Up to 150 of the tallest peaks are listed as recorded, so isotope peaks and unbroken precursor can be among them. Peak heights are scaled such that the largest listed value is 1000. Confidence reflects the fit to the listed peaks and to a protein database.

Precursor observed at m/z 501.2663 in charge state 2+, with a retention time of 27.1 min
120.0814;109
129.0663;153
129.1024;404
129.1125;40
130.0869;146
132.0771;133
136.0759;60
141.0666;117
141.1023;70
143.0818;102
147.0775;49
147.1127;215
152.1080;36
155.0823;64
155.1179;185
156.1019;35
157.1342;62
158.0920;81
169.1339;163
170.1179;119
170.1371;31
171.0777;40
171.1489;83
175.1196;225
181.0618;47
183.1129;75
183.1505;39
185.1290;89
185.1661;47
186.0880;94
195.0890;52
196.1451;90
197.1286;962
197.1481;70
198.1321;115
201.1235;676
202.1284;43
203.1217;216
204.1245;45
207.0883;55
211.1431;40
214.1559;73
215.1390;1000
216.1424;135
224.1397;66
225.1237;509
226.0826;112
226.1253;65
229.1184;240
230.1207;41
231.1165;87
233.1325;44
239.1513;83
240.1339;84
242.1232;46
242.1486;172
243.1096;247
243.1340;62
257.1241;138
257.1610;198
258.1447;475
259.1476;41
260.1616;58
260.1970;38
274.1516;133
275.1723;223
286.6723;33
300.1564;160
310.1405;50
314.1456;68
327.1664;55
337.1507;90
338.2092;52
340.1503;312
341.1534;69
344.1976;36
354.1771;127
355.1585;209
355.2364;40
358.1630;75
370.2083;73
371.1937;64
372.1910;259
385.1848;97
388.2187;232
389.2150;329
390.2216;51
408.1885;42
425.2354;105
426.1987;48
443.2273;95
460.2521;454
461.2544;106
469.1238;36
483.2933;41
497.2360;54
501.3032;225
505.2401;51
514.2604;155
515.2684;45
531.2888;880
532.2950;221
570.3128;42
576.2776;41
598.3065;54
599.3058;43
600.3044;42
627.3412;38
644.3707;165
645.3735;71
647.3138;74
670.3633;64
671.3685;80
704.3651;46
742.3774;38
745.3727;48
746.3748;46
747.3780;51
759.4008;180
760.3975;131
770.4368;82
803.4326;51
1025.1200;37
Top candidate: ELDIAANQK
Estimated confidence: near certain
Elemental formula: C42H72N12O16
Theoretical neutral mass: 1000.5189 Da
Mass error: -0.9 ppm
Explained intensity: 47%
Bonds covered: 7 of 8
Species: Proteus mirabilis
Precursor neutral mass: 1000.518 Da
Order not shown by the fragments: E1-L2
Matched peaks: y1-H2O+ = 129.1024, y1-NH3+ = 130.0869, y1+ = 147.1127, a2+ = 215.1390, a2+ isotope = 216.1424, b2-H2O+ = 225.1237, b2-H2O+ isotope = 226.1253, b2+ = 243.1340, internal AAN = 257.1241, y2-H2O+ = 257.1610, y2-NH3+ = 258.1447, y2-NH3+ isotope = 259.1476, y2+ = 275.1723, internal DIA = 300.1564, internal ANQ = 314.1456, b3-H2O+ = 340.1503, b3-H2O+ isotope = 341.1534, b3+ = 358.1630, internal IAAN = 370.2083, internal DIAA = 371.1937, y3-NH3+ = 372.1910, internal AANQ = 385.1848, y3+ = 389.2150, y3+ isotope = 390.2216, y4-NH3+ = 443.2273, y4+ = 460.2521, y4+ isotope = 461.2544, y5-NH3+ = 514.2604, y5-NH3+ isotope = 515.2684, y5+ = 531.2888, y5+ isotope = 532.2950, y6-NH3+ = 627.3412, y6+ = 644.3707, y6+ isotope = 645.3735, y7-NH3+ = 742.3774, y7+ = 759.4008, y7+ isotope = 760.3975

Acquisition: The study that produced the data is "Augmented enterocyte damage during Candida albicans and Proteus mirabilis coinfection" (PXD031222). The study's record names Candida albicans and Proteus mirabilis HI4320. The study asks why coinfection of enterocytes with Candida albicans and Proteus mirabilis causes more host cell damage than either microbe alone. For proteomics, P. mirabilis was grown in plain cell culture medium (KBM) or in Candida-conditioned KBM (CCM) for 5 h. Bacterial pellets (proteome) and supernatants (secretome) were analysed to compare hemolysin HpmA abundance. Recorded for this sample: strain: HI4320; medium: KBM cell culture medium; treatment: none (unconditioned medium); time: 5 h. For digestion, trypsin was used. Tandem mass spectra were obtained on Q Exactive HF.